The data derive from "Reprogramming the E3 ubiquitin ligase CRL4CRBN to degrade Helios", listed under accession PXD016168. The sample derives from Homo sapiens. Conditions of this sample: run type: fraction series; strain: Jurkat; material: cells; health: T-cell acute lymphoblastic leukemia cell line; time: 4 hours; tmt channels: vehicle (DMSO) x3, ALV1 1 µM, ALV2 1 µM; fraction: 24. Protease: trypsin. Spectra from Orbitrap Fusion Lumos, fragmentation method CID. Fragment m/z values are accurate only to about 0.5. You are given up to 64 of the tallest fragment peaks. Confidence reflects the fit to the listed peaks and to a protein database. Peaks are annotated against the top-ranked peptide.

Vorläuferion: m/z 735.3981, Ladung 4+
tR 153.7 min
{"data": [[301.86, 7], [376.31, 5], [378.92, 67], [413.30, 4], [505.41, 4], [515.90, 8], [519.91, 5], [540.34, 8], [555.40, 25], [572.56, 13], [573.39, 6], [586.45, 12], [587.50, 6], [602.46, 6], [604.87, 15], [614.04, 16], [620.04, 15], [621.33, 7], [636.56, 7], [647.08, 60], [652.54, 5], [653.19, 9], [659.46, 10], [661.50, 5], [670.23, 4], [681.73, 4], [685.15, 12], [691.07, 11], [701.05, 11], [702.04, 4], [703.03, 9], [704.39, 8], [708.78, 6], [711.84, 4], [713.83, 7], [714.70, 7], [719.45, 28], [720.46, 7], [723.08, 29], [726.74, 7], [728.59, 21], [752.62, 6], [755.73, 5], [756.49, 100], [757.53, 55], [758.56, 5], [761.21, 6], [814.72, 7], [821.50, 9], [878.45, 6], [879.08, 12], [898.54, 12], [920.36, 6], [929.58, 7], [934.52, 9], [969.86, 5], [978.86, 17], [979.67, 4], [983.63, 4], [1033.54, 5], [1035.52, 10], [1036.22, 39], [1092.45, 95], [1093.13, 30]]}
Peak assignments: 376.31: y1 | 378.92: y5^2 | 505.41: y2 | 515.90: b7^2 | 572.56: b8^2 | 659.46: y4 | 701.05: b10^2 | 704.39: y11-H2O^2 | 756.49: y5 | 814.72: b12^2 | 878.45: b13^2 | 898.54: y14^2 | 978.86: b15^2 | 983.63: y7 | 1035.52: b16^2 | 1092.45: b17^2
ID: [TMT6plex]-YNISDHAIQELNQTVNIPGPEK[TMT6plex], 99%
PTMs: a TMT 6/10/11-plex tag on the N-terminus and a TMT 6/10/11-plex tag on K22
Theoretical neutral mass: 2937.5602 Da
Mass error: +1.1 ppm
Intensity explained: 40%
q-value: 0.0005
Protein match: Protein PRR14L (PRR14L, Q5THK1)
Location: 919-940
Protein's organism: Homo sapiens
Measured neutral mass: 2937.563 Da
Residues whose order the peaks leave open: Y1-A7, Q9-E10, L11-N12, T14-V15, G19-P20